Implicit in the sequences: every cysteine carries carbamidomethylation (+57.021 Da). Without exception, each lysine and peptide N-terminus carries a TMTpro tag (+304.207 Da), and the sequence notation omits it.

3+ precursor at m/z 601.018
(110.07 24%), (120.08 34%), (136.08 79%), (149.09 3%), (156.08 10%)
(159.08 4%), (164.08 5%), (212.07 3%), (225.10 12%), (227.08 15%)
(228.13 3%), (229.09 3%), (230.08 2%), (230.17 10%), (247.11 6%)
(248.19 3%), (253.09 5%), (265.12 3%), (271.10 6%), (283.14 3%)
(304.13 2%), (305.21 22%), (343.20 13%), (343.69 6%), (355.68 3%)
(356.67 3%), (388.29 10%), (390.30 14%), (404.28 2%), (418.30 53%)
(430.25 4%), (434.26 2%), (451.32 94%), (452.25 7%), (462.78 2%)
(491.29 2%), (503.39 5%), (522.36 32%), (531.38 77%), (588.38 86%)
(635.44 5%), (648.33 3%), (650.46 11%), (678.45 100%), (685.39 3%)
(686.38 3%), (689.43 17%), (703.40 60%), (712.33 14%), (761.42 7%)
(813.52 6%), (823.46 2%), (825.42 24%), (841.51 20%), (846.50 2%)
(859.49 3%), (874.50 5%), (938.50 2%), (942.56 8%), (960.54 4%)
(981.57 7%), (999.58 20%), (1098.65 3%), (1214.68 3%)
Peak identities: imm H = 110.07; imm F = 120.08; imm Y = 136.08; internal-TG = 159.08; internal-N(deam)H-CO = 225.10; internal-YT-H2O = 247.11; internal-N(deam)H = 253.09; internal-YT = 265.12; cleaved tag = 305.21; y3-NH3^2 = 343.69; a1 = 390.30; b1 = 418.30; y5^2 = 430.25; y1 = 451.32; a2 = 503.39; b2 = 531.38; y2 = 588.38; a3 = 650.46; b3 = 678.45; y3-H2O = 685.39; y3-NH3 = 686.38; y3 = 703.40; a4 = 813.52; b4 = 841.51; y5 = 859.49; b5 = 942.56; y6 = 960.54; b6-H2O = 981.57; b6 = 999.58; b7 = 1098.65
Peptide call: ILFYTGVN(deam)HK (99%)
Explained intensity: 77%
Neutral mass: 1800.032 Da
Residues the ladder does not order: none

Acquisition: enzyme=trypsin. Acquisition instrument: Orbitrap Exploris 480. Peaks come from MaxQuant's processed lists, in which most multiply charged fragments are given as 1+.